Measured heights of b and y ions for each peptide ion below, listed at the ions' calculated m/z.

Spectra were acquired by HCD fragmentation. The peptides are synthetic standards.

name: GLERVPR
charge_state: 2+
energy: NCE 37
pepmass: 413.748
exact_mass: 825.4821
#m/e|Height|ion
171.11|608|b2
175.12|941|y1
228.63|39|b4++
264.17|686|y4++
272.17|1000|y2
300.16|78|b3
328.70|137|y5++
371.24|647|y3
385.24|78|y6++
456.26|980|b4
555.32|294|b5
652.38|59|b6
656.38|39|y5

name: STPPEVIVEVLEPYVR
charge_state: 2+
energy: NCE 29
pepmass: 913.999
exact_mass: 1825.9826
#m/e|Height|ion
175.12|10|y1
534.30|80|y4
611.30|10|b6
663.35|40|y5
771.43|20|y13++
776.43|40|y6
819.96|1000|y14++
875.50|40|y7
1004.54|70|y8
1103.61|90|y9
1216.69|80|y10
1315.76|30|y11
1444.80|10|y12
1541.86|50|y13

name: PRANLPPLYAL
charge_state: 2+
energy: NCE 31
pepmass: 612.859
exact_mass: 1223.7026
#m/e|Height|ion
132.10|110|y1
203.14|210|y2
254.16|10|b2
276.67|20|b5++
325.20|540|b3
366.20|50|y3
373.72|520|b7++
430.26|300|b8++
439.24|30|b4
511.79|160|b9++
547.31|80|b10++
552.33|300|b5
576.34|30|y5
649.38|70|b6
673.39|170|y6
746.43|10|b7
859.51|1000|b8
1022.58|270|b9
1093.62|80|b10

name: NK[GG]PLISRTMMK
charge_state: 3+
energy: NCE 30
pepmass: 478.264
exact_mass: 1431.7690
#m/e|Height|ion
147.11|90|y1
278.15|30|y2
357.19|150|b2
377.19|10|y6++
409.19|10|y3
433.73|30|y7++
454.24|10|b3
490.27|60|y8++
512.80|10|b8++
538.80|1000|y9++
567.32|10|b4
643.84|10|b10++
659.87|100|y10++
753.37|80|y6
866.46|150|y7
979.54|60|y8
1076.60|30|y9

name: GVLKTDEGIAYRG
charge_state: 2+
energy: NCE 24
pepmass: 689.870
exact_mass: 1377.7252
#m/e|Height|ion
157.10|120|b2
232.14|50|y2
270.18|190|b3
395.20|80|y3
398.28|140|b4
466.24|210|y4
499.32|170|b5
555.28|780|y10++
579.32|50|y5
611.82|980|y11++
614.35|290|b6
636.35|270|y6
652.35|150|b12++
661.36|60|y12++
743.39|110|b7
765.39|250|y7
800.41|20|b8
880.42|300|y8
913.50|70|b9
981.46|1000|y9
984.54|40|b10
1109.56|250|y10
1147.60|20|b11
1222.64|60|y11